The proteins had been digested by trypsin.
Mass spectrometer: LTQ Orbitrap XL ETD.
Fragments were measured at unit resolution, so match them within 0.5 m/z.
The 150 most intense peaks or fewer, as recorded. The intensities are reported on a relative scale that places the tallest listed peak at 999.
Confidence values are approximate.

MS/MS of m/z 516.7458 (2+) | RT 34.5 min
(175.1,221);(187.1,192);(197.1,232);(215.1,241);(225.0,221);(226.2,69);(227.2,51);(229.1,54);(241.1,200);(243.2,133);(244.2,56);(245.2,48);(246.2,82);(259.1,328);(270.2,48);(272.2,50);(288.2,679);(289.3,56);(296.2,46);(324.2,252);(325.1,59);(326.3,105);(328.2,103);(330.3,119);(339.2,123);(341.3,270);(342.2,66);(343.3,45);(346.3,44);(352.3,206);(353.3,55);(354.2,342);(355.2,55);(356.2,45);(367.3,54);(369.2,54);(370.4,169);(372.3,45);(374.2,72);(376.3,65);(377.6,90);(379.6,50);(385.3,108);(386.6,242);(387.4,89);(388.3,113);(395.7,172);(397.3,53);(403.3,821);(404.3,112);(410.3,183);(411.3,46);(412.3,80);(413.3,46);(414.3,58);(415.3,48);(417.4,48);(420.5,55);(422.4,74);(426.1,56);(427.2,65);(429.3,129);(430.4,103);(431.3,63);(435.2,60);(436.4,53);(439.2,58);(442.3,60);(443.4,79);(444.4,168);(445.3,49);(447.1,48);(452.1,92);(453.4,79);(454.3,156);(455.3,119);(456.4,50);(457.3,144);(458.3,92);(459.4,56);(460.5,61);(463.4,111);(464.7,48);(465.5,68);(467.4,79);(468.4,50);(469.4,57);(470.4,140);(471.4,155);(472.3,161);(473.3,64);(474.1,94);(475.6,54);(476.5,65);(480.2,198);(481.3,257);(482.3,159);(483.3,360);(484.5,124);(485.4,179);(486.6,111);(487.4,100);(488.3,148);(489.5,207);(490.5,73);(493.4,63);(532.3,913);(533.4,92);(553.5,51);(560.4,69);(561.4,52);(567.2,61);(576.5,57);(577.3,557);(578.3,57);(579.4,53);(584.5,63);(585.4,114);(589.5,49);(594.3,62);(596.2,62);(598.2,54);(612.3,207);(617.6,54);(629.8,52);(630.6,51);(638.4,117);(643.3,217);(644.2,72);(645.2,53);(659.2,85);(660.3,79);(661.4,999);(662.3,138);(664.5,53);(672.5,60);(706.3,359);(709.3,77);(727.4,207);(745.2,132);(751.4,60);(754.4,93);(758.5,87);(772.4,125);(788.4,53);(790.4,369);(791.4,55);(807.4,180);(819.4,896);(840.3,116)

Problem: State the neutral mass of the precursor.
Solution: Result 1031.477 Da; calc: (m/z − 1.00728) × 2.

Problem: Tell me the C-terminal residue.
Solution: That is arginine (R).

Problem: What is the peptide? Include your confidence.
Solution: ELEEEDIR (near certain)

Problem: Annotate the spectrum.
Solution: y5 = 661.4 | y4 = 532.3 | y3 = 403.3 | y2 = 288.2 | y6 = 790.4 | b4-H2O = 483.3 | b3-H2O = 354.2 | a2 = 215.1 | y1 = 175.1 | y5-H2O = 643.3 | b6-H2O = 727.4 | b5-H2O = 612.3 | y6++ = 395.7 | y5 M+1 = 662.3 | b2 = 243.2 | b6 = 745.2 | y6-H2O = 772.4 | b4-H2O M+1 = 484.5 | y3 M+1 = 404.3 | y3-H2O = 385.3 | y4 M+1 = 533.4 | y5-H2O M+1 = 644.2 | b3-H2O M+1 = 355.2 | y6 M+1 = 791.4 | y2-H2O = 270.2

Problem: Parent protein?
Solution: Trichohyalin-plectin-homology domain-containing protein (TCDM_09813, V5B8Z3), residues 36 to 43.

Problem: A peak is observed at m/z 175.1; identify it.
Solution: Identity of m/z 175.1: y1 - the last residue (R), charge 1+.

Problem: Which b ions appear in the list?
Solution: b2 and b6.